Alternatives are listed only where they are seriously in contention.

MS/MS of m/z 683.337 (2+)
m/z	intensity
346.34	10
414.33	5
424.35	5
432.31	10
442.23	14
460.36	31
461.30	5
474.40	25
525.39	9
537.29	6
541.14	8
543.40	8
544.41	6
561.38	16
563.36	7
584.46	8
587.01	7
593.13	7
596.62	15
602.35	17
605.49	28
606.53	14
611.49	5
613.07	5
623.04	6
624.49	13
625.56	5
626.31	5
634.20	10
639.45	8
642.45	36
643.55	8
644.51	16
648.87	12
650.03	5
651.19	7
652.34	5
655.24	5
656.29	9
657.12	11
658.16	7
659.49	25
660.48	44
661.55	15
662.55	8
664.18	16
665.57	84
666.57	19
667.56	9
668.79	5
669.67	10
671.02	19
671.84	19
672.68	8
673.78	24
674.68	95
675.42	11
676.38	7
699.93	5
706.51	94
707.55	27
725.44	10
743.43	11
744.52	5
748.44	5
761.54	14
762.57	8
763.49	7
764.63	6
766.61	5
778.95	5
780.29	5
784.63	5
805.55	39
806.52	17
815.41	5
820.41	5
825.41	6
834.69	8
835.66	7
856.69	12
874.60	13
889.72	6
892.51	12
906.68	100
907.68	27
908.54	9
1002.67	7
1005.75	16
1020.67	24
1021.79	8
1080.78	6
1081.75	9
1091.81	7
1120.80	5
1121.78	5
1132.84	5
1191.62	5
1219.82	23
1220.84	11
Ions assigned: 346.34 -> y3 +AQK | 474.40 -> y4 +Q | 605.49 -> y5 +M | 706.51 -> y6 +T | 805.55 -> y7 +V | 906.68 -> y8 +T | 1005.75 -> y9 +V | 1120.80 -> y10 +D | 611.49 -> y11 2+ +T | 460.36 -> b5 | 561.38 -> b6 +T | 660.48 -> b7 +V | 761.54 -> b8 +T | 892.51 -> b9 +M | 1020.67 -> b10 +Q | 1219.82 -> b12 +AQ | 543.40 -> b6-H2O | 642.45 -> b7-H2O | 743.43 -> b8-H2O | 874.60 -> b9-H2O | 1002.67 -> b10-H2O | 432.31 -> a5 | 674.68 -> p-H2O 2+ | 461.30 -> b5 iso1 | 606.53 -> y5 iso1 | 643.55 -> b7-H2O iso1 | 661.55 -> b7 iso1 | 707.55 -> y6 iso1 | 744.52 -> b8-H2O iso1 | 762.57 -> b8 iso1 | 806.52 -> y7 iso1 | 907.68 -> y8 iso1 | 1021.79 -> b10 iso1 | 1220.84 -> b12 iso1
Top candidate: GSTDVTVTMQAQK (99%)
Stretches of unproven order: G1-S2, A11-Q12

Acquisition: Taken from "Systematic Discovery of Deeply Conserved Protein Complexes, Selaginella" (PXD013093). Source organism: Selaginella moellendorffii. Protein digestion was performed with trypsin. The peptides were measured on Orbitrap Fusion Lumos. MS2 resolution: low (0.5 m/z tolerance).